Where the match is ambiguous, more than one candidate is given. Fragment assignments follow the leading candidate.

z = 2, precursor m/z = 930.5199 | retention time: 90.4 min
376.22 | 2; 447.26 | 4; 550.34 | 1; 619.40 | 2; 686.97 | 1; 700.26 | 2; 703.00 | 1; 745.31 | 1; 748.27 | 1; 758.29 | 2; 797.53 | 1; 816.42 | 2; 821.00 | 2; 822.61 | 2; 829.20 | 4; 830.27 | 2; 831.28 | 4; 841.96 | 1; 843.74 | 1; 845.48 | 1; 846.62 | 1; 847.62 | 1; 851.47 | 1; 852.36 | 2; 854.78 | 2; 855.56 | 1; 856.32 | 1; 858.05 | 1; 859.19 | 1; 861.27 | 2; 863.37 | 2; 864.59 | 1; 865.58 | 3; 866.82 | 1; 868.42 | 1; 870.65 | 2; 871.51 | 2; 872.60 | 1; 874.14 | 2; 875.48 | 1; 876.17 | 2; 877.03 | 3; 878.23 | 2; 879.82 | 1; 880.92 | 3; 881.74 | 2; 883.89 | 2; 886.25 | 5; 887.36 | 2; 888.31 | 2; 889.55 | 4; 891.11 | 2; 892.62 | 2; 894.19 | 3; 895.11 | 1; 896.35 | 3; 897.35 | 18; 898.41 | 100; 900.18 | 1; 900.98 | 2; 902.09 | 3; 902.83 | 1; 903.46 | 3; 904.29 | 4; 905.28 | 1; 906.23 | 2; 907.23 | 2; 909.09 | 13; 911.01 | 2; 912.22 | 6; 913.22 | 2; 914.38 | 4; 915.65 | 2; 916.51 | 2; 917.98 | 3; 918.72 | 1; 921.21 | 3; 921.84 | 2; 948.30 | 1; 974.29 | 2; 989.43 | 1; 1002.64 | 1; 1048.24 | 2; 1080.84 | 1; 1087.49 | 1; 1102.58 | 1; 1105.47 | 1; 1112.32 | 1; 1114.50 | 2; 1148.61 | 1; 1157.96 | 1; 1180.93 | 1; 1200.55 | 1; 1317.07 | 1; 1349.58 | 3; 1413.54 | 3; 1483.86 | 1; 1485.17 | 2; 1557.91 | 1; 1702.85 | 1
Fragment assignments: y2+ at 447.26 | b6+ at 886.25 | b6+ isotope at 887.36 | b11+ at 1413.54
Candidate: [TMT6plex]-M[Oxidation]GPNLQLIEGDAK[TMT6plex] (0.90)
Mods: a TMT 6/10/11-plex tag on the N-terminus, oxidation on M1 and a TMT 6/10/11-plex tag on K13
Molecular formula: C75[13C]8H140N18[15N]2O25S
Theoretical neutral mass: 1859.0228 Da
Mass error: +1.3 ppm
Matched intensity: 4%
Backbone bonds with an ion: 2 of 12
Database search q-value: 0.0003
Source protein: Conserved oligomeric Golgi complex subunit 4 (COG4, Q9H9E3)
Location: 80-92
Order not fixed by the main ion series: M1-Q6, L7-D11, A12-K13

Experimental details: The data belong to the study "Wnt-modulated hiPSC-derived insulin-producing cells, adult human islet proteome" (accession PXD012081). Derived from Homo sapiens. Proteins were digested with trypsin. Fragmentation by CID; spectra measured on Orbitrap Fusion. Low-resolution MS/MS; allow 0.5 m/z on fragment masses.